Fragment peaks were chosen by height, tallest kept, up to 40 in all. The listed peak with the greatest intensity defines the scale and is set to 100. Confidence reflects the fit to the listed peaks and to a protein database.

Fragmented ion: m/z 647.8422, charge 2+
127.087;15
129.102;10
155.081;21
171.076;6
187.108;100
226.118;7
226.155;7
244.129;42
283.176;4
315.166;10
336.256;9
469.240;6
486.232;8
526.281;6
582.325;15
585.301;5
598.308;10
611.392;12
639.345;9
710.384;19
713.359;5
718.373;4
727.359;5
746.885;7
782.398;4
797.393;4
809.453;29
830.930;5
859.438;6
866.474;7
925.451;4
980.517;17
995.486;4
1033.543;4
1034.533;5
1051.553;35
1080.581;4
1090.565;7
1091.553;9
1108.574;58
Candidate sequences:
- GPKGEIGAVGNAGPA (99%)
PTMs: none | Precursor error: +1.6 ppm | Share of listed intensity explained: 84% | Bonds covered: 11 of 14 | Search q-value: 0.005 | Measured neutral mass: 1293.670 Da | Residues the ladder does not order: G1-P2, G4-E5, P14-A15
What each peak is: y_2 at 187.108 | y_3 at 244.129 | y_4 at 315.166 | y_6 at 486.232 | y_7 at 585.301 | y_9 at 713.359 | b_2 at 155.081 | b_3 at 283.176 | b_5 at 469.240 | b_6 at 582.325 | b_7 at 639.345 | b_8 at 710.384 | b_9 at 809.453 | b_10 at 866.474 | b_11 at 980.517 | b_12 at 1051.553 | b_12²⁺ at 526.281 | b_13 at 1108.574 | y_3-H2O at 226.118 | y_12-NH3 at 995.486 | b_12-H2O at 1033.543 | b_12-NH3 at 1034.533 | b_13-H2O at 1090.565 | b_13-NH3 at 1091.553 | a_2 at 127.087 | a_13 at 1080.581 | internal PK at 226.155

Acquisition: Source species: Homo sapiens. Experimental condition: extract: HLA-I bound peptides (immunoprecipitation). No protease digestion was performed before the peptides were measured. Instrument: Orbitrap Fusion Lumos (fragmentation by HCD).